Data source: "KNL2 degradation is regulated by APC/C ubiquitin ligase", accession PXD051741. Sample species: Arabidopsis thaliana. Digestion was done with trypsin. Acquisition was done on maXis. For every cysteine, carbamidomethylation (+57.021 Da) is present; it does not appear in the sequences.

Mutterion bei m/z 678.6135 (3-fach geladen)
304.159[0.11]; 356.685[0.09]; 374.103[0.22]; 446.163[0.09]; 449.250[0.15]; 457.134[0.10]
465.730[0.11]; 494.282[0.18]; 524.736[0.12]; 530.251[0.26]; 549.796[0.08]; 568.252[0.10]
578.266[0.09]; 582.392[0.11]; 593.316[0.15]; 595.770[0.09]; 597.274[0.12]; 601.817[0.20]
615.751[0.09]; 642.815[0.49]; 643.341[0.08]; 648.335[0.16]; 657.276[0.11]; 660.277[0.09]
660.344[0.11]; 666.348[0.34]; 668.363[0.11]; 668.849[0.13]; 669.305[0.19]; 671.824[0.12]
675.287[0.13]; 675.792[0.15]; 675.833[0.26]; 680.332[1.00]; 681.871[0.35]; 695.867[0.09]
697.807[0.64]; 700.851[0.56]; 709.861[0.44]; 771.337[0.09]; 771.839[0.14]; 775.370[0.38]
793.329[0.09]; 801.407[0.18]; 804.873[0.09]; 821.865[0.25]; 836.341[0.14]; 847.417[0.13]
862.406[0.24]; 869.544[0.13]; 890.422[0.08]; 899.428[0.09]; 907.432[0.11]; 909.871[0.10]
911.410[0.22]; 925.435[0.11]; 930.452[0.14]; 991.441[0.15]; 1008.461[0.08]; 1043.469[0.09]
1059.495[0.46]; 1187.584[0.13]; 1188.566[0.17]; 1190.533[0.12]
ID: EDM(ox)TFGAEESKDESGETR, 90%
Modifications: oxidation on M3
Calculated monoisotopic mass: 2032.8168 Da
Error: +0.9 ppm
Share of listed intensity explained: 16%
Cleavages seen: 6 of 17
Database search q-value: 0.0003
Neutral mass: 2032.819 Da
Labelled peaks:
y(13)^2	697.807
y(15)^2	821.865
b(3)-H2O	374.103
y(12)^2	669.305
y(9)-NH3	991.441
y(14)^2 13C	771.839
y(7)	793.329
y(12)-H2O^2	660.277
y(14)^2	771.337
y(9)	1008.461